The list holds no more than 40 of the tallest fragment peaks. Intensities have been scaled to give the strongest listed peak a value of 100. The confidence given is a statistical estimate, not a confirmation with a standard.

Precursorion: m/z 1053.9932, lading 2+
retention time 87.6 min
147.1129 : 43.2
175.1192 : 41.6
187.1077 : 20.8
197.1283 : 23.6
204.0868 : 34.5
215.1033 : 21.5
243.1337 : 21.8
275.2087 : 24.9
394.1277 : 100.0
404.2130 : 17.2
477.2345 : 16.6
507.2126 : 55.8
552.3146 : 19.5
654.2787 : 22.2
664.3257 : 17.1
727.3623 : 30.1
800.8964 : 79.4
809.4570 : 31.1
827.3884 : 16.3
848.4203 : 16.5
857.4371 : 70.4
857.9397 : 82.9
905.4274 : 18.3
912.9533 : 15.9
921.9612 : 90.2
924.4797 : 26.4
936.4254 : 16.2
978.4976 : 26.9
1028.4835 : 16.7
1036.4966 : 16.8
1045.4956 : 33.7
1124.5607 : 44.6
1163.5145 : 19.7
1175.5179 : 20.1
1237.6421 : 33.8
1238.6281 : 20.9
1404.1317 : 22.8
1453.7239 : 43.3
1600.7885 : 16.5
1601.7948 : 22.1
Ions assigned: 147.11 = y1+ | 243.13 = int. LE | 275.21 = y2+ | 394.13 = b3+ | 477.23 = int. ELFS | 507.21 = b4+ | 552.31 = y4+ | 654.28 = b5+ | 664.33 = y5-NH3+ | 727.36 = y12++ | 800.90 = y13++ | 809.46 = y6+ | 857.44 = y14++ | 857.94 = y14++ 13C | 912.95 = y15-H2O++ | 921.96 = y15++ | 924.48 = y7+ | 978.50 = y16++ | 1036.50 = y8-NH3+ | 1045.50 = parent-NH3++ | 1124.56 = y9+ | 1237.64 = y10+ | 1453.72 = y12+ | 1600.79 = y13+ | 1601.79 = y13+ 13C
Candidate peptides:
1. C(triox)LELFSELAEDKENYKK (prob. 0.90)
Calculated monoisotopic mass: 2105.9827 Da
Error: -5.1 ppm
Share of listed intensity explained: 75%
Bond coverage: 12 of 16
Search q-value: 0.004
Protein: Heat shock protein HSP 90-beta (HSP90AB1, P08238)
Location: 412-428
Protein's organism: Homo sapiens

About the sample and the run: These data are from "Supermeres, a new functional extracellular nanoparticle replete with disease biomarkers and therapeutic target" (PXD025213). Origin (species): Homo sapiens. Cleavage enzyme: trypsin. For these measurements the instrument was Q Exactive Plus and fragmentation was done by HCD.